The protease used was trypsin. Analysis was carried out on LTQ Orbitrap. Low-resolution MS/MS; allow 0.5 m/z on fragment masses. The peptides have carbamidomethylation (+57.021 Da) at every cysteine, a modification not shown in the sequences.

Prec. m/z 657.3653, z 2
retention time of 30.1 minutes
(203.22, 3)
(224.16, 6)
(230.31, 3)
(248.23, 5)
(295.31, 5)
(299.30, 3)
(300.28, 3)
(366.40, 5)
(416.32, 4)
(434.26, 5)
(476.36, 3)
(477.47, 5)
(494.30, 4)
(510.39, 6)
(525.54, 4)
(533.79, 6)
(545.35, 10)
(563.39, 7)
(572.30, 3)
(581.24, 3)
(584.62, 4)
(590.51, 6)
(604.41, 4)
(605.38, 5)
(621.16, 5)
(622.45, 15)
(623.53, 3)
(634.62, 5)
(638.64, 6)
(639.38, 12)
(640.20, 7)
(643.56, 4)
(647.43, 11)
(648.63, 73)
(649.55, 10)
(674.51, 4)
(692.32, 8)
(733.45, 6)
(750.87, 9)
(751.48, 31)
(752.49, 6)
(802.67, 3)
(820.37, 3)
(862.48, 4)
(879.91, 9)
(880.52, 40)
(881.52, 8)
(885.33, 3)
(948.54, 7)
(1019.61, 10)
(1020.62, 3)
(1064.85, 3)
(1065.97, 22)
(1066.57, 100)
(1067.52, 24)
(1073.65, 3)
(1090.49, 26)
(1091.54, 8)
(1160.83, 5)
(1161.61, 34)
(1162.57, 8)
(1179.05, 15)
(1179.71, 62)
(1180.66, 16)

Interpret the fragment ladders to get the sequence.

For the precursor at m/z 657.3653 in charge state 2+, the neutral mass is 1312.716 Da.

Reading from the C-terminal end, the y series starts at water plus a proton (19.018):
y? 224.16: +205.14 = residues not identified by this step
y? 295.31: +71.15 = A
y? 366.40: +71.09 = A
y? 494.30: +127.90 = K/Q
y? 622.45: +128.15 = K/Q
y? 751.48: +129.03 = E
y? 880.52: +129.04 = E
y? 1066.57: +186.05 = W
y? 1179.71: +113.14 = L/I
Subtract the last y ion from the whole peptide (MH+): 134.01 = residues not identified by this step

From the N-terminus, the b series, with one proton (1.007) as its origin:
b2 248.23: +247.22 = a gap that fits C(+57.02) + S (order open)
b3 434.26: +186.03 = W
b4 563.39: +129.13 = E
b5 692.32: +128.93 = E
b6 820.37: +128.05 = K/Q
b7 948.54: +128.17 = K/Q
b8 1019.61: +71.07 = A
b9 1090.49: +70.88 = A
b10 1161.61: +71.12 = A
Going from the last b ion to the whole peptide (MH+ minus water): 134.10 = residues not identified by this step

Together the steps give [gap 134.01]LWEE(K/Q)(K/Q)AAA[gap 134.10], with each open stretch written as its mass. L = Leu or Ile.

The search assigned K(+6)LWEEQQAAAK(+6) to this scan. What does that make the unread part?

K(+6) accounts for the 134.01 gap (calc. 134.115).
K(+6) accounts for the 134.10 gap (calc. 134.115).
Its calculated mass is 1312.718 Da, and the precursor gives 1312.716.

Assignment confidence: 99%
Ion assignments:
224.16  y2
295.31  y3
366.40  y4
494.30  y5
622.45  y6
751.48  y7
880.52  y8
1066.57  y9
533.79  y9 2+
1179.71  y10
590.51  y10 2+
248.23  b2
434.26  b3
563.39  b4
692.32  b5
820.37  b6
948.54  b7
1019.61  b8
1090.49  b9
1161.61  b10
476.36  y5-H2O
604.41  y6-H2O
605.38  y6-NH3
733.45  y7-H2O
862.48  y8-H2O
230.31  b2-H2O
416.32  b3-H2O
545.35  b4-H2O
674.51  b5-H2O
1073.65  b9-NH3
648.63  precursor-H2O 2+
623.53  y6 iso1
752.49  y7 iso1
881.52  y8 iso1
1020.62  b8 iso1
1067.52  y9 iso1
1091.54  b9 iso1
1162.57  b10 iso1
1180.66  y10 iso1